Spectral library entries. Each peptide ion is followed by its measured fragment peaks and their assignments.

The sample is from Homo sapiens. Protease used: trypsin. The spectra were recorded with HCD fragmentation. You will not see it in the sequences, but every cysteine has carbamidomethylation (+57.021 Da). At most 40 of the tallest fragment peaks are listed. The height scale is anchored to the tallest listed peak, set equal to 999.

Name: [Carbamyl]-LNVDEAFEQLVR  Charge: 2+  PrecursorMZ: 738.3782
120.081: I = 342 = F immonium
129.102: I = 491 = a1
136.076: I = 331
157.097: I = 604 = b1
169.098: I = 104
175.119: I = 401 = y1
184.073: I = 613
186.124: I = 175 = int(NV-28)
206.432: I = 97
214.119: I = 155 = int(NV)
228.134: I = 588
245.078: I = 142 = int(DE)
271.140: I = 932 = b2
274.188: I = 194 = y2
345.159: I = 95
353.110: I = 97
370.208: I = 167 = b3
424.028: I = 96
486.208: I = 97
515.331: I = 390 = y4
516.066: I = 123
533.202: I = 97
590.900: I = 131
640.270: I = 107
644.375: I = 150 = y5
775.462: I = 116
791.441: I = 406 = y6
862.478: I = 528 = y7
905.372: I = 100
906.427: I = 100
917.377: I = 127
949.869: I = 94
958.565: I = 128
991.521: I = 457 = y8
992.539: I = 101
1106.548: I = 999 = y9
1205.621: I = 344 = y10
1321.224: I = 97
1468.426: I = 97
1473.162: I = 94
Est. probability: 99%

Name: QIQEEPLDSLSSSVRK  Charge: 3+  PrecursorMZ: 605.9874
101.071: I = 596 = a1
102.055: I = 187 = E immonium
110.071: I = 244
120.081: I = 833
129.066: I = 243
129.102: I = 954 = y1-18
130.086: I = 299 = y1-17
136.076: I = 738
147.112: I = 456 = y1
159.091: I = 166
175.118: I = 184
183.148: I = 186
197.128: I = 529
209.104: I = 284
212.048: I = 299
214.155: I = 518 = a2
225.123: I = 210 = b2-17
230.059: I = 351
241.081: I = 175
242.149: I = 247 = b2
250.118: I = 465
258.105: I = 238
326.169: I = 403 = int(PLD)
341.217: I = 411
353.181: I = 264 = b3-17
576.345: I = 354 = y5
585.820: I = 164 = y11-18(2+)
594.831: I = 915 = y11(2+)
599.980: I = 166 = precursor-18(3+)
610.280: I = 400 = b5-18
623.357: I = 189
650.348: I = 163 = y12-18(2+)
663.377: I = 999 = y6
769.394: I = 163
776.470: I = 191
778.898: I = 168 = y14-18(2+)
779.396: I = 288 = y14-17(2+)
863.492: I = 377 = y8
978.518: I = 432 = y9
1188.655: I = 217 = y11
Est. probability: 99%

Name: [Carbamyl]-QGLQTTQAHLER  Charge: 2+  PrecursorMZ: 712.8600
120.081: I = 47
129.102: I = 188
136.075: I = 104
144.076: I = 115 = a1
147.112: I = 167
172.071: I = 302 = b1
175.118: I = 463 = y1
212.066: I = 174 = b2-17
229.092: I = 736 = b2
242.149: I = 53 = int(LQ)
297.154: I = 307
299.170: I = 100 = int(GLQ)
304.160: I = 189 = y2
314.180: I = 171 = a3
325.149: I = 135 = b3-17
342.175: I = 173 = b3
370.168: I = 192
417.243: I = 210 = y3
533.276: I = 133 = y9-18(2+)
533.768: I = 179 = y9-17(2+)
554.302: I = 331 = y4
625.341: I = 313 = y5
627.329: I = 175 = y11(2+)
673.847: I = 52
674.342: I = 113
682.359: I = 270
682.847: I = 266
695.339: I = 52
703.857: I = 48 = precursor-18(2+)
704.350: I = 54 = precursor-17(2+)
736.365: I = 51 = y6-17
753.396: I = 335 = y6
854.442: I = 443 = y7
938.476: I = 48
955.489: I = 999 = y8
1065.554: I = 118
1066.531: I = 171 = y9-17
1083.546: I = 773 = y9
1236.632: I = 101 = y11-17
1253.655: I = 359 = y11
Est. probability: 99%

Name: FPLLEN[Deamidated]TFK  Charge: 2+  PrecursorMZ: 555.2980
120.081: I = 685 = F immonium
129.103: I = 116 = y1-18
130.087: I = 101 = y1-17
147.113: I = 149 = y1
175.119: I = 261
183.150: I = 525 = int(PL-28)
199.180: I = 80 = int(LL-28)
211.145: I = 332 = int(PL)
215.139: I = 116 = int(LE-28)
217.134: I = 321 = a2
227.176: I = 42 = int(LL)
243.135: I = 76 = int(LE)
245.129: I = 228 = b2
294.181: I = 145 = y2
324.230: I = 77 = int(PLL)
328.115: I = 51
358.162: I = 61 = int(LEN[Deamidated])
358.213: I = 59 = b3
395.230: I = 225 = y3
453.272: I = 68 = int(PLLE)
459.212: I = 46 = int(LEN[Deamidated]T)
481.764: I = 615 = y8(2+)
489.784: I = 47
493.231: I = 91 = y4-17
495.204: I = 38
510.257: I = 164 = y4
545.299: I = 101
568.300: I = 90 = int(PLLEN[Deamidated])
615.385: I = 78
621.288: I = 69 = y5-18
639.300: I = 331 = y5
734.378: I = 53 = y6-18
752.384: I = 999 = y6
754.379: I = 62
865.468: I = 818 = y7
933.492: I = 99
934.495: I = 113
962.522: I = 264 = y8
1085.623: I = 50
1086.626: I = 50
Est. probability: 99%